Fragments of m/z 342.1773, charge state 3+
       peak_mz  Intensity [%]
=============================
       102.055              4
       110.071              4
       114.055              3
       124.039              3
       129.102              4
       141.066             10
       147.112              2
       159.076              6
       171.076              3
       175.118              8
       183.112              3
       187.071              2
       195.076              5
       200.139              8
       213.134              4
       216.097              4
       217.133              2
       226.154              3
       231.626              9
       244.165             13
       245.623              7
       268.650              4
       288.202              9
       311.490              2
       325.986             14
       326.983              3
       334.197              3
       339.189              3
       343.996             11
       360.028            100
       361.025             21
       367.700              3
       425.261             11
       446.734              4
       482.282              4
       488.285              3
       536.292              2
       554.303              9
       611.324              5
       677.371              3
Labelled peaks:
425.26,y3
554.30,y4
288.20,y2
175.12,y1
102.06,imm(E)
216.10,a2
268.65,y4-H2O++
110.07,imm(H)
213.13,y3++
334.20,y5++
536.29,y4-H2O
Match: GE(cam)NLEHLR
Assignment confidence: about even, 60%
Runners-up: something unlisted - about even, 40%
Measured neutral mass: 1023.510 Da

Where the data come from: Origin (species): Homo sapiens. ZZ-VAMP8-Flag tandem affinity purification (IgG beads, TEV cleavage, Flag beads) from HEK293T; in-gel or filter-aided trypsin digestion, C18 desalting; Easy-nLC 1000 C18 nanoLC, LTQ Orbitrap ETD, HCD MS/MS. Enzyme used for proteolysis: trypsin. Spectra were recorded on LTQ Orbitrap using HCD fragmentation.